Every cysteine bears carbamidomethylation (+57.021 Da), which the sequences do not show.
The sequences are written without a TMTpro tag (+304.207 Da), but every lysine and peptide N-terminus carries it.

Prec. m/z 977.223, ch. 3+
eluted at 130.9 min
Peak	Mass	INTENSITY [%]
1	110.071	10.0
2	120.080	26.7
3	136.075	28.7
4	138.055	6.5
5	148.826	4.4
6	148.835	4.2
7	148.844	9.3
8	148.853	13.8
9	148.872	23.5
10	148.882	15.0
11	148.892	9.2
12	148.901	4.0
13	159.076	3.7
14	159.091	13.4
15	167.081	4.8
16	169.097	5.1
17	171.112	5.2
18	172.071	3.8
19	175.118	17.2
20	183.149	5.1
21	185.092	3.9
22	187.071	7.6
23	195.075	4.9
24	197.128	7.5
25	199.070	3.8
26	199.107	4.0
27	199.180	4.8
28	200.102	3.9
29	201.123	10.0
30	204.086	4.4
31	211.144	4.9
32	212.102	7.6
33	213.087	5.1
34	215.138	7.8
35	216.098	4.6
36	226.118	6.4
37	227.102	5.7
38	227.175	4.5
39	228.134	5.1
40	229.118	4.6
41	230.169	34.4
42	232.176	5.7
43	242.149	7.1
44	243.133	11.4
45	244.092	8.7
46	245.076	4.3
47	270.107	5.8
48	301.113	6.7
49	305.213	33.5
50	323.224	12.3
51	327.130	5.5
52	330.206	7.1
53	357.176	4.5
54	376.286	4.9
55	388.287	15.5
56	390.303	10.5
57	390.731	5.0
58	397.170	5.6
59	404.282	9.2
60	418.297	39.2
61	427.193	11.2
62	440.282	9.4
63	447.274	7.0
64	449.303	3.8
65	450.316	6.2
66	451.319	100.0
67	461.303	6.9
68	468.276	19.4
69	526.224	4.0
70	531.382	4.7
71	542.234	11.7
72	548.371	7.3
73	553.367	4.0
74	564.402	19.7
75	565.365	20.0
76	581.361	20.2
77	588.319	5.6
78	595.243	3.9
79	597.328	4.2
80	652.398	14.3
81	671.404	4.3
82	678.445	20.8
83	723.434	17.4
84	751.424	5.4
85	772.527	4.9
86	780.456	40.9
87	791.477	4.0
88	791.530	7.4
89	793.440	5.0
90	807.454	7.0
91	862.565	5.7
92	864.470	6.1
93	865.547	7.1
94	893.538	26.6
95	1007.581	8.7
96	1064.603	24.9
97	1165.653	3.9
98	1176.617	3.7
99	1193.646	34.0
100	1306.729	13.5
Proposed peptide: LFSAGLNGEILEYDLQALNIK
P(correct): 99%
Not ruled out: none
PTMs: only the fixed ones | Molecular formula: C122[13C]14H219N27[15N]4O39 | Matched intensity: 55% | Backbone bonds with an ion: 15 of 20 | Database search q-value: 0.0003 | Source protein: U3 small nucleolar RNA-associated protein 4 homolog (Utp4, Q8R2N2) | Precursor neutral mass: 2928.647 Da
Assignments: {"451.32": "y1", "780.46": "b5", "418.30": "b1", "1193.65": "b9", "305.21": "whole tag", "136.08": "imm. Y", "120.08": "imm. F", "893.54": "b6", "1064.60": "b8", "678.45": "y3", "565.37": "b2", "564.40": "y2", "723.43": "b4", "652.40": "b3", "1306.73": "b10", "243.13": "internal EI", "390.30": "a1", "201.12": "internal DL-CO", "1007.58": "b7", "215.14": "internal EI-CO", "187.07": "internal GE", "791.53": "y4", "242.15": "internal LQ", "865.55": "a6", "301.11": "internal NGE", "862.57": "y5", "171.11": "internal GL", "228.13": "internal LN", "199.18": "internal IL-CO", "229.12": "internal DL", "216.10": "internal SAG", "357.18": "internal DLQ", "227.18": "internal IL", "200.10": "internal QA", "1165.65": "a9", "172.07": "internal NG", "159.08": "internal SA", "1176.62": "b9-NH3"}

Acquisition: Sample origin: Mus musculus. Recorded for this sample: material: chondrocytes; extract: total protein (unenriched); fraction: 01. The enzyme used for digestion was trypsin. These spectra were measured on Orbitrap Fusion Lumos.